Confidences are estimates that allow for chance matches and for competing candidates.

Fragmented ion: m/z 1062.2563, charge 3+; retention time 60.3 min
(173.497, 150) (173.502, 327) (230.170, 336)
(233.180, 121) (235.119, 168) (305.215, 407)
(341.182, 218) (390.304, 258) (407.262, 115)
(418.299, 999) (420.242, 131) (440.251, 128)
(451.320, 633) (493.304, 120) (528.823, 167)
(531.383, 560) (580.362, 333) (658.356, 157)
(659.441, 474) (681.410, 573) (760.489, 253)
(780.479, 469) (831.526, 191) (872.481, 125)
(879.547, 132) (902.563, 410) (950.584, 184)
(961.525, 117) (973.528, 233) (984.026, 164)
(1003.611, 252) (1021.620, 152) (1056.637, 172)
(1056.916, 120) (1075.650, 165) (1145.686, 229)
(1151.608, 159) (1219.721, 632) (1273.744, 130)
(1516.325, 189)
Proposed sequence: (+304.21)-LLQTAATAAQQGGQANHPTAAVVTEK(+304.21) (very high, 99%)
Modifications: a TMTpro tag on the N-terminus and a TMTpro tag on K26
Monoisotopic mass: 3183.7497 Da
Mass error: -0.8 ppm
Explained intensity: 73%
Bond coverage: 17 of 25
Protein: Signal transducer and activator of transcription 3 (Stat3, P52631)
Taxon: Rattus norvegicus
Measured neutral mass: 3183.747 Da
Fragment matches:
- b(1), 418.299
- y(1), 451.320
- y(9), 1219.721
- y(3), 681.410
- b(2), 531.383
- b(3), 659.441
- y(4), 780.479
- b(6), 902.563
- intact tag, 305.215
- y(2), 580.362
- a(1), 390.304
- b(4), 760.489
- b(7), 1003.611
- b(9), 1145.686
- internal PTAA, 341.182
- b(5), 831.526
- y(6), 950.584
- b(8)-H2O, 1056.637
- internal HP, 235.119
- y(7), 1021.620
- y(5), 879.547
- b(10), 1273.744
- internal PTAAV, 440.251

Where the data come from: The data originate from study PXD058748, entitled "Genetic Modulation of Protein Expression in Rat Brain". Species of origin: Rattus norvegicus. Digestion: trypsin. Instrument and fragmentation method: Orbitrap Fusion, HCD.